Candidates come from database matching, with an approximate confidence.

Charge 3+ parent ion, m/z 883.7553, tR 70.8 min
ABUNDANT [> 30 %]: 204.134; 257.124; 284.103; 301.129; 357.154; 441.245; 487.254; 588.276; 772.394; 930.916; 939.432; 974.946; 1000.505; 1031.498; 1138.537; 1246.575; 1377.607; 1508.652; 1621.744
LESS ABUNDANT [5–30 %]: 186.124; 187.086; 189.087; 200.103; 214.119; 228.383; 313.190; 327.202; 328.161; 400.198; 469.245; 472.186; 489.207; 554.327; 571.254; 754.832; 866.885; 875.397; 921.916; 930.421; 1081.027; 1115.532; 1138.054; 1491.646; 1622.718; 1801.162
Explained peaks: y2 +GK = 204.134; y5 +PGE = 487.254; y9 = 1000.505; y10 +D = 1115.532; y11 +M = 1246.575; y12 +M = 1377.607; y13 +M = 1508.652; y13(2+) = 754.832; y14 +I = 1621.744; y15(2+) +Q = 875.397; y16(2+) +Q = 939.432; y17(2+) +A = 974.946; y18(2+) +L = 1031.498; y19(2+) +V = 1081.027; y20(2+) +N = 1138.054; b2 +ST = 189.087; b4 +WN = 489.207; b5 +V = 588.276; b7 +LA = 772.394; y2-18 = 186.124; y4-17(2+) = 187.086; y5-18 = 469.245; y13-17 = 1491.646; y15-17(2+) = 866.885; y16-18(2+) = 930.421; y16-17(2+) = 930.916; b3-18 = 357.154; b4-17 = 472.186; b5-17 = 571.254; int(AQ) = 200.103; int(NV) = 214.119; int(QQ) = 257.124; int(WN) = 301.129; int(NVL) = 327.202; int(AQQ) = 328.161; int(WNV) = 400.198; int(LAQQ) = 441.245
Interpretation: STWNVLAQQIMMMDLDREPGEGK
Confidence: very high
Calculated mass: 2648.2397 Da
Bonds covered: 15 of 22
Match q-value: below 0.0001
From protein: Alkaline phosphatase (CCNA_01636, A0A0H3C7W8)
Species: Caulobacter vibrioides
Residues whose order the peaks leave open: S1-T2, L15-E18, P19-E21, G22-K23

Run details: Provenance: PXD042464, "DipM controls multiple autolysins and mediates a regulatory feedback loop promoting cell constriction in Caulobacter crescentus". The specimen is from Caulobacter vibrioides. Recorded for this sample: strain: NA1000 derivative; material: cells; extract: anti-FLAG co-immunoprecipitation after formaldehyde crosslinking. The digest was prepared with trypsin. Instrument used: Q Exactive Plus. Fragmentation used: HCD.